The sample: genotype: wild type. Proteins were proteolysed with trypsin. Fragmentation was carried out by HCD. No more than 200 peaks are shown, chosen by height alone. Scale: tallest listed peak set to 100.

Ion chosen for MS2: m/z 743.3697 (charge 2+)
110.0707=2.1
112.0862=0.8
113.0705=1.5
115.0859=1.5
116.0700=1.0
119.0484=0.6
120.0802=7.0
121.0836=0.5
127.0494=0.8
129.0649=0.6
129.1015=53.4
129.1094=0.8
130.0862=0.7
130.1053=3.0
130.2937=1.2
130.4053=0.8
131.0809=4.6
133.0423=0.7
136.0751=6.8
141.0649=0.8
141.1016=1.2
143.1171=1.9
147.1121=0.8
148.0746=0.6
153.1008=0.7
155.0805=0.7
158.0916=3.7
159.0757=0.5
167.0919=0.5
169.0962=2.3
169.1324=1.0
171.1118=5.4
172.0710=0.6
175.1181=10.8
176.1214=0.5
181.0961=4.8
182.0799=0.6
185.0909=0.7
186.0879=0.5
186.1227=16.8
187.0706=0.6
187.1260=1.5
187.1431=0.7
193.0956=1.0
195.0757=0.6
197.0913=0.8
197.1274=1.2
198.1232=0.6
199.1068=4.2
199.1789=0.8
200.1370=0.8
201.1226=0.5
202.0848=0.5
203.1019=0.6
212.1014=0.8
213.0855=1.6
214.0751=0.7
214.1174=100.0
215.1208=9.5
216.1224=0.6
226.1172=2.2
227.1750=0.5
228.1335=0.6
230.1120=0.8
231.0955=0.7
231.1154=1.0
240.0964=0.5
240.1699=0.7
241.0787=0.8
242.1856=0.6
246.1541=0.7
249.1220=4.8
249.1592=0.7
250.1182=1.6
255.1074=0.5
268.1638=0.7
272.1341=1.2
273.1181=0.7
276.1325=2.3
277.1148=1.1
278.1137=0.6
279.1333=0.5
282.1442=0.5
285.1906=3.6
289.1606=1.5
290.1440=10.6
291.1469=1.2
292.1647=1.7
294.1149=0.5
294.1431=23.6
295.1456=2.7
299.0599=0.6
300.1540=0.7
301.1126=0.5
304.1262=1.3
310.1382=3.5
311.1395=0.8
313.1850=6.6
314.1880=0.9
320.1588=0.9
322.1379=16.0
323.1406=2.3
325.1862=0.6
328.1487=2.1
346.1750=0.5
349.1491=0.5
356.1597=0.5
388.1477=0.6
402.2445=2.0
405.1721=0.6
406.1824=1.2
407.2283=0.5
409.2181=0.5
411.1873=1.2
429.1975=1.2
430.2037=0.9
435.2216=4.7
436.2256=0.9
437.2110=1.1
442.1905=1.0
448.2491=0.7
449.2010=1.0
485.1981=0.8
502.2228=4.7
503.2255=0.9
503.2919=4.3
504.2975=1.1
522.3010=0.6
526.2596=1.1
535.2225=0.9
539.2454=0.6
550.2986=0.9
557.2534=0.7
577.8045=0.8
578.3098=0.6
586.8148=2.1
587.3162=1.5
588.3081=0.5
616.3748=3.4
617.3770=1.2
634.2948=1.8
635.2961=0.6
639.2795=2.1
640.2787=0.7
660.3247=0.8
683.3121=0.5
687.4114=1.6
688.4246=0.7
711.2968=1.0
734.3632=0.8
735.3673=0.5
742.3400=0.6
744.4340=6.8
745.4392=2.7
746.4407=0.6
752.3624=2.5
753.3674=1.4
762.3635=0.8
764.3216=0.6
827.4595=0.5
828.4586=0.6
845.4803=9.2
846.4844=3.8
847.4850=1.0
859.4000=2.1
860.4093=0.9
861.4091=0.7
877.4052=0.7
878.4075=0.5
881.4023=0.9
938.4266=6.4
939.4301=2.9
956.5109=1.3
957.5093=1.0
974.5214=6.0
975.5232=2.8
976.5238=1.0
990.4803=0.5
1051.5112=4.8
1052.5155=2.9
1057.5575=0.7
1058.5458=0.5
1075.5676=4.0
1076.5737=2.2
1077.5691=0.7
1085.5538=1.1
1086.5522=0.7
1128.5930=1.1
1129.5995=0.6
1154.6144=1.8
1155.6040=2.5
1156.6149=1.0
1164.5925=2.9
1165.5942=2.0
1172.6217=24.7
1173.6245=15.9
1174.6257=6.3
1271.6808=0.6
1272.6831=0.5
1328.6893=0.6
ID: [Carbamidomethyl]-TYIIGELHPDDR
Confidence in the match: 65%
Next best: another sequence or form, probability 35%
Explained peaks:
* 175.1181 = y1
* 290.1440 = y2
* 405.1721 = y3
* 502.2228 = y4
* 639.2795 = y5
* 752.3624 = y6
* 881.4023 = y7
* 938.4266 = y8
* 1051.5112 = y9
* 526.2596 = y9^2+
* 1164.5925 = y10
* 159.0757 = b1
* 322.1379 = b2
* 435.2216 = b3
* 734.3632 = b6
* 158.0916 = y1-NH3
* 272.1341 = y2-H2O
* 273.1181 = y2-NH3
* 388.1477 = y3-NH3
* 485.1981 = y4-NH3
* 304.1262 = b2-H2O
* 131.0809 = a1
* 294.1431 = a2
* 407.2283 = a3
* 282.1442 = IGE-H2O internal
* 300.1540 = IGE internal
* 437.2110 = GELH internal
* 110.0707 = Imm-H
* 112.0862 = Imm-R-NH3
* 136.0751 = Imm-Y
* 176.1214 = y1 isotope
* 291.1469 = y2 isotope
* 295.1456 = a2 isotope
* 323.1406 = b2 isotope
* 436.2256 = b3 isotope
* 503.2255 = y4 isotope
* 640.2787 = y5 isotope
* 735.3673 = b6 isotope
* 753.3674 = y6 isotope
* 939.4301 = y8 isotope
* 1052.5155 = y9 isotope
* 1165.5942 = y10 isotope